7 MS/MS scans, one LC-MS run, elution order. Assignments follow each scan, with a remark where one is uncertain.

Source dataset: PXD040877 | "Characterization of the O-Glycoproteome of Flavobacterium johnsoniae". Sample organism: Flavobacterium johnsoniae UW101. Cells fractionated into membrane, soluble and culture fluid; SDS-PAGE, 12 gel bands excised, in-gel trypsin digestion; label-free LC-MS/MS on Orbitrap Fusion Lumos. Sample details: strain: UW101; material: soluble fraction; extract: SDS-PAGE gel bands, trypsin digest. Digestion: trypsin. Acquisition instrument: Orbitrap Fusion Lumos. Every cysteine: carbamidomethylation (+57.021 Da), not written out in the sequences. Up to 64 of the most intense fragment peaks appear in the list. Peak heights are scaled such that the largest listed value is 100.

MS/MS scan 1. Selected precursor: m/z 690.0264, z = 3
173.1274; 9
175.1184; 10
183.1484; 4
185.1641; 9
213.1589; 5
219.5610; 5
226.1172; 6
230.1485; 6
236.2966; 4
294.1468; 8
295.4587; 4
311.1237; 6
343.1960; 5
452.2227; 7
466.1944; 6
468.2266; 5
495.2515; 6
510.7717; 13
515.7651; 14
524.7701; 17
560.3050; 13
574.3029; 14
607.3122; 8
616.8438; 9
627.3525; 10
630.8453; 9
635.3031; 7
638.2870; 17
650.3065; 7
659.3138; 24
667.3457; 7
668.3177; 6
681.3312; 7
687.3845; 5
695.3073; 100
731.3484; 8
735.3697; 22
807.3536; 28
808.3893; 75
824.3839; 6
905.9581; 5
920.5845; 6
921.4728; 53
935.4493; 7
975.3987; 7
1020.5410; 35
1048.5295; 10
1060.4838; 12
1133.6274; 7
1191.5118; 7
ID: KKPQEGDKIVILGGENYR and an aluminium ion in place of three protons (+23.958 Da), position not fixed by the fragments
Conf.: 90%
Also possible: none
Peak identities:
175.12: y1
452.22: y3
638.29: y5
695.31: y6
808.39: y7
921.47: y8
1020.54: y9
510.77: y9^2
1133.63: y10
635.30: b5
807.35: b7
935.45: b8
468.23: b8^2
1048.53: b9
524.77: b9^2
574.30: b10^2
630.85: b11^2
687.38: b12^2
515.77: b9-18^2
607.31: a5
185.16: int IV-28
213.16: int IV
226.12: int PQ

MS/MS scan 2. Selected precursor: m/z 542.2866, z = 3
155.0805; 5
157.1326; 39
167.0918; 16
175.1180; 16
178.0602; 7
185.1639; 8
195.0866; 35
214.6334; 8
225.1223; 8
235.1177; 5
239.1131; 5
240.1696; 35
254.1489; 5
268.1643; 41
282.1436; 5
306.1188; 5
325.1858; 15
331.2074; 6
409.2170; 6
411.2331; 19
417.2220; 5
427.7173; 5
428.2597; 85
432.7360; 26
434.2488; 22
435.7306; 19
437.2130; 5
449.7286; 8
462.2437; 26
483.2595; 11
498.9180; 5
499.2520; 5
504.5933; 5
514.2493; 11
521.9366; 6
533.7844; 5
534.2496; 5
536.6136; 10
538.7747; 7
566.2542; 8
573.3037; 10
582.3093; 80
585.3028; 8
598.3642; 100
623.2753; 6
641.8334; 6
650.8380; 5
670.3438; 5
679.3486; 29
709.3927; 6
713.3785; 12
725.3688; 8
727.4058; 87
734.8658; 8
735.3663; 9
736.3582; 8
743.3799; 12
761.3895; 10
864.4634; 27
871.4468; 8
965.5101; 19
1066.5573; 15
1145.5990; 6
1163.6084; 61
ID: [Delta:H(2)C(2)]-LQGHPTTHEGLPGVR
Conf.: 90%
Also possible: none
Peak identities:
175.12: y1
331.21: y3
428.26: y4
214.63: y4^2
598.36: y6
727.41: y7
864.46: y8
432.74: y8^2
965.51: y9
483.26: y9^2
1066.56: y10
533.78: y10^2
1163.61: y11
582.31: y11^2
650.84: y12^2
679.35: y13^2
743.38: y14^2
268.16: b2
325.19: b3
462.24: b4
761.39: b7
449.73: b8^2
514.25: b9^2
411.23: y4-17
709.39: y7-18
1145.60: y11-18
573.30: y11-18^2
641.83: y12-18^2
670.34: y13-18^2
734.87: y14-17^2
534.25: b10-17^2
240.17: a2
434.25: a4
536.61: prec-17^3
155.08: int PG
167.09: int GH-28
195.09: int GH
235.12: int HP
239.11: int TH
254.15: int PGV
437.21: int HPTT
566.25: int PTTHE
623.28: int PTTHEG
735.37: y14-17^2 M+1

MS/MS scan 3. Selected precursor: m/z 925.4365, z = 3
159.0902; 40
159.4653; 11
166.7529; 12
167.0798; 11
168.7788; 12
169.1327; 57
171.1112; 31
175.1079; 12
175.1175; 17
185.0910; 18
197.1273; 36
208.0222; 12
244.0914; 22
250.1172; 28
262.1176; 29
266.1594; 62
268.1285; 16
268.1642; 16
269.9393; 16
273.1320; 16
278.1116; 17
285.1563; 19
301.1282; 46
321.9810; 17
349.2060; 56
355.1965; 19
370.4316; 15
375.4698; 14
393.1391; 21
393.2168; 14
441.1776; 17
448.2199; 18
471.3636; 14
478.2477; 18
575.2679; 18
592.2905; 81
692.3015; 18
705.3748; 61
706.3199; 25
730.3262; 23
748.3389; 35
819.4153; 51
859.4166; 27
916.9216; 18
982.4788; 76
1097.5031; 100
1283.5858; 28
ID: [Acetyl]-KNYYHKPVASFNWDYNINETTK
Conf.: 90%
Also possible: none
Peak identities:
349.21: y3
175.11: y3^2
478.25: y4
592.29: y5
705.37: y6
819.42: y7
982.48: y8
1097.50: y9
1283.59: y10
171.11: b1
285.16: b2
448.22: b3
748.34: b5
575.27: y5-17
268.13: b2-17
730.33: b5-18
169.13: int PV-28
197.13: int PV
244.09: int NE
250.12: int NY-28
262.12: int FN
266.16: int HK
268.16: int PVA
273.13: int YH-28
278.11: int NY
301.13: int YH
355.20: int PVAS
393.14: int DYN
441.18: int NYY
159.09: immonium W

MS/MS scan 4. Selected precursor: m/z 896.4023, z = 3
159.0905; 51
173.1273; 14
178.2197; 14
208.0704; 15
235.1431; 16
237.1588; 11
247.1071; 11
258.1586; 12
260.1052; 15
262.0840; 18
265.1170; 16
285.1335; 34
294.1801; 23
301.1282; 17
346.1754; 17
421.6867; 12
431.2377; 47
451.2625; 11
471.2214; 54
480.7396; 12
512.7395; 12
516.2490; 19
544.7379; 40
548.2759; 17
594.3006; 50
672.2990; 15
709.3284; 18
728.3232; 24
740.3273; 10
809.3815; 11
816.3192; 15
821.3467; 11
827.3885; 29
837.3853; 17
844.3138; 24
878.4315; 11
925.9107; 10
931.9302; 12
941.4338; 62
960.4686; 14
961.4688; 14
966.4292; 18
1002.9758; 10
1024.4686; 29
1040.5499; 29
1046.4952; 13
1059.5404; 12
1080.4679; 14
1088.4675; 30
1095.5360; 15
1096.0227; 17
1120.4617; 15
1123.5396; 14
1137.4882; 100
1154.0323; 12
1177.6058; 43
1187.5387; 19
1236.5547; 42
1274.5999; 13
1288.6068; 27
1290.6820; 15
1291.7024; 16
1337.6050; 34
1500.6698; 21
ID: [Acetyl]-VKDMPDVGGM[Oxidation]VYTVGNEQDYHFK
Conf.: 85%
Also possible: none
Peak identities:
294.18: y2
431.24: y3
594.30: y4
709.33: y5
837.39: y6
966.43: y7
1080.47: y8
1137.49: y9
1236.55: y10
1337.61: y11
1500.67: y12
516.25: b4
728.32: b6
827.39: b7
941.43: b9
471.22: b9^2
1088.47: b10
544.74: b10^2
1187.54: b11
925.91: b17^2
1120.46: y9-17
809.38: b7-18
1024.47: b10-64
1123.54: b11-64
247.11: int YT-18
262.08: int GGM[Oxidation]
265.12: int YT
285.13: int HF
301.13: int YH

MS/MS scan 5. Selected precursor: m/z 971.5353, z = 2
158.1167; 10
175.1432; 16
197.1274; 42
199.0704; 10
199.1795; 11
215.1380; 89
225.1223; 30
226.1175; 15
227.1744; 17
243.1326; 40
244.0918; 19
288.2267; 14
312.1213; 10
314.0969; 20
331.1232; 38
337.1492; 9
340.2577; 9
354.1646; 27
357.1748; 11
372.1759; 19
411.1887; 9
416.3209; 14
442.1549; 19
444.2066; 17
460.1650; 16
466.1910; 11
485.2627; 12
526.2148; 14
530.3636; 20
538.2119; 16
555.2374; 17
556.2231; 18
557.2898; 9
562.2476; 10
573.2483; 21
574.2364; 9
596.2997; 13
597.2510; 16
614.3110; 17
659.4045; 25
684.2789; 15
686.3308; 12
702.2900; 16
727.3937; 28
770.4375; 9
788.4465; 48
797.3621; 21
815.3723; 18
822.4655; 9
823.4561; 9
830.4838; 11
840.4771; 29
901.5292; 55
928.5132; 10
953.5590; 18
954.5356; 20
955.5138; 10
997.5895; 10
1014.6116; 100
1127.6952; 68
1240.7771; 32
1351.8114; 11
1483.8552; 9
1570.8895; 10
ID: not identified

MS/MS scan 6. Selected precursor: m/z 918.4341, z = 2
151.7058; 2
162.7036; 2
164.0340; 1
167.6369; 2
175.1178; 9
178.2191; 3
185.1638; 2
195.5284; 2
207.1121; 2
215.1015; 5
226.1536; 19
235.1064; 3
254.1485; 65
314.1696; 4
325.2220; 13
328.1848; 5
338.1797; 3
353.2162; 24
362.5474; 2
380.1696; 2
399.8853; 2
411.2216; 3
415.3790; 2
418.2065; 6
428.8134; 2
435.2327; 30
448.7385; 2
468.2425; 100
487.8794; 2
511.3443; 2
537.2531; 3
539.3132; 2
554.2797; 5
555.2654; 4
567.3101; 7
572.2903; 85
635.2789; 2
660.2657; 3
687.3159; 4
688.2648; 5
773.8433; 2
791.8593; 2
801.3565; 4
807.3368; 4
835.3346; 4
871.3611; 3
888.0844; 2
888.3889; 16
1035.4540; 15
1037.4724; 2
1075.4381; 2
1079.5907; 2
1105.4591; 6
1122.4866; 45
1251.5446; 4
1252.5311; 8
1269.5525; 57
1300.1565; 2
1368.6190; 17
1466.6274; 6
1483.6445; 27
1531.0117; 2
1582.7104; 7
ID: [Delta:H(2)C(2)]-GGIVDVFSFSNDHPYR
Conf.: 90%
Also possible: none
Peak identities:
175.12: y1
338.18: y2
435.23: y3
572.29: y4
687.32: y5
801.36: y6
888.39: y7
1035.45: y8
1122.49: y9
1269.55: y10
635.28: y10^2
1368.62: y11
1483.64: y12
1582.71: y13
791.86: y13^2
254.15: b3
353.22: b4
468.24: b5
567.31: b6
418.21: y3-17
554.28: y4-18
555.27: y4-17
871.36: y7-17
1105.46: y9-17
1251.54: y10-18
1252.53: y10-17
1466.63: y12-17
226.15: a3
325.22: a4
539.31: a6
207.11: int FS-28
215.10: int VD
235.11: int FS
314.17: int VDV
328.18: int IVD

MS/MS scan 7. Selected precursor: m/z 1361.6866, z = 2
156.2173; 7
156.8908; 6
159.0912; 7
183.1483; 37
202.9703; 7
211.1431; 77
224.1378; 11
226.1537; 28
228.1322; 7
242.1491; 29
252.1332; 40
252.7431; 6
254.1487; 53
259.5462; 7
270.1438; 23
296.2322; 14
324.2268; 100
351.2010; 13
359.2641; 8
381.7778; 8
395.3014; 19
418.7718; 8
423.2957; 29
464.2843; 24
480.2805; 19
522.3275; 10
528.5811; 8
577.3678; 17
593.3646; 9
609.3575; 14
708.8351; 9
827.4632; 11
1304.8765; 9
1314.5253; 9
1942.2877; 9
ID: [Acetyl]-NLPIIVPGWEDSTM[Oxidation]GNIFASYVIK
Conf.: 25%
Also possible: [Acetyl]-NLPIIVPGW[Oxidation]EDSTMGNIFASYVIK, 5%
The site of the modification is ambiguous.
Peak identities (first sequence):
359.26: y3
522.33: y4
609.36: y5
827.46: y7
270.14: b2
480.28: b4
593.36: b5
252.13: b2-18
242.15: a2
254.15: int VPG
324.23: int LPI
423.30: int PIIV
577.37: int PIIVPG
159.09: immonium W